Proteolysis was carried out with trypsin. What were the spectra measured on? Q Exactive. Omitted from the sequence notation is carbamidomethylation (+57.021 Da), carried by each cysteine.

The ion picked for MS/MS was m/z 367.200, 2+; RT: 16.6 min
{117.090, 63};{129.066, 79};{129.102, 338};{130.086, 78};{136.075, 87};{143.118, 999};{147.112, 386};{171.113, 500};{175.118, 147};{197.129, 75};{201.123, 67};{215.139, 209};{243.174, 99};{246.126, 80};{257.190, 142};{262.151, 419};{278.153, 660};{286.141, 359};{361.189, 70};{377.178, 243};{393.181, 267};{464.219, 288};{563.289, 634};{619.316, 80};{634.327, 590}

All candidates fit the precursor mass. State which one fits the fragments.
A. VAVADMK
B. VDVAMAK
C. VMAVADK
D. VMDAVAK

Best fit: A

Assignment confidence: confident
Matched peaks: 129.102 = y1-H2O+; 130.086 = y1-NH3+; 143.118 = a2+; 147.112 = y1+; 171.113 = b2+; 278.153 = y2+; 286.141 = int VAD; 393.181 = y3+; 464.219 = y4+; 563.289 = y5+; 634.327 = y6+